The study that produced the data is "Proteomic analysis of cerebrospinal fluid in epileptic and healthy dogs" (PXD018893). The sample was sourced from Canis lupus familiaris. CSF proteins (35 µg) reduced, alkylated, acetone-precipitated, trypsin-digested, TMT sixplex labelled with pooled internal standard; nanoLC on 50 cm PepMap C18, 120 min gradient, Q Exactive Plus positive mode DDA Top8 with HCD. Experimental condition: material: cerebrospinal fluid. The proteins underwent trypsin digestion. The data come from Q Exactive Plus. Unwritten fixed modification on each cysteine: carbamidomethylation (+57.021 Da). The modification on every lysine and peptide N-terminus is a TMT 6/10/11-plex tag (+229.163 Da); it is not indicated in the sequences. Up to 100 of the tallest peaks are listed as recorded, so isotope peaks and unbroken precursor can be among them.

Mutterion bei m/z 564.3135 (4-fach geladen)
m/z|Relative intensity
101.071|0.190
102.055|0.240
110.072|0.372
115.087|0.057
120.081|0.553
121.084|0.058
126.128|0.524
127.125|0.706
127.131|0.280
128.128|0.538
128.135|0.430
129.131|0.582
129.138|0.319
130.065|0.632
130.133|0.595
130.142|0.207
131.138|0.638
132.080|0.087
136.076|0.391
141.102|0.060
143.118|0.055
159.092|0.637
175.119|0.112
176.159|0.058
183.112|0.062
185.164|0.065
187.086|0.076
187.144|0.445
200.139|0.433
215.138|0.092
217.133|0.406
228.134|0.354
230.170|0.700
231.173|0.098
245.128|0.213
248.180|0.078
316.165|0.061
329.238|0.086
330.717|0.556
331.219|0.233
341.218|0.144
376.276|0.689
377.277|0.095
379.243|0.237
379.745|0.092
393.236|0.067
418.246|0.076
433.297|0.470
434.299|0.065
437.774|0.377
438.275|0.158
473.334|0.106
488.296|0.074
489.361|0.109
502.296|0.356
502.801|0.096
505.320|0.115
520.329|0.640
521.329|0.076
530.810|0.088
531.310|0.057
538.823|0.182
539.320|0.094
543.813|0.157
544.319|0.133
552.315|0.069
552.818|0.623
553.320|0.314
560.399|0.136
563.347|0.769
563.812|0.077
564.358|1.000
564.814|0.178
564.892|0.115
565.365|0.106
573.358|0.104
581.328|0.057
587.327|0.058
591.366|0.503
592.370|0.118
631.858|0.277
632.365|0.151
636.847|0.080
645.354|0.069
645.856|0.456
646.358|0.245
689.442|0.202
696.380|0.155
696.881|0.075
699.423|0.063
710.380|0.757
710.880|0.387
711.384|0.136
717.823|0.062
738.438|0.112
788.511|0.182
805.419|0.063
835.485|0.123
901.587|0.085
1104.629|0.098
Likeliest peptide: KTADETWEPFASGK
Estimated confidence: 0.99
Molecular formula: C94[13C]12H163N20[15N]3O30 | Calculated monoisotopic mass: 2253.2250 Da | Mass error: -0.0 ppm | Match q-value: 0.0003 | From protein: Transthyretin (TTR, A0A8C0YWX6) | Measured neutral mass: 2253.225 Da | Order taken from the database: K1-D4
Fragment ions: 376.28 y1+ +K | 433.30 y2+ +G | 520.33 y3+ +S | 591.37 y4+ +A | 738.44 y5+ +F | 835.49 y6+ +P | 418.25 y6++ | 437.77 b4++ | 502.30 b5++ +E | 1104.63 b6+ +T | 552.82 b6++ | 645.86 b7++ +W | 710.38 b8++ +E | 573.36 y4-H2O+ | 543.81 b6-H2O++ | 636.85 b7-H2O++ | 217.13 PF-CO internal | 245.13 PF internal | 316.17 PFA internal | 102.06 E immonium | 120.08 F immonium | 159.09 W immonium | 230.17 whole tag | 126.13 tag reporter | 127.13 tag reporter | 127.13 tag reporter | 128.13 tag reporter | 128.14 tag reporter | 129.13 tag reporter | 129.14 tag reporter | 130.13 tag reporter | 130.14 tag reporter | 131.14 tag reporter | 121.08 F immonium isotope | 231.17 whole tag isotope | 377.28 y1+ isotope | 434.30 y2+ isotope | 438.28 b4++ isotope | 502.80 b5++ isotope | 521.33 y3+ isotope | 544.32 b6-H2O++ isotope | 553.32 b6++ isotope | 592.37 y4+ isotope | 646.36 b7++ isotope | 710.88 b8++ isotope | 711.38 b8++ 2nd isotope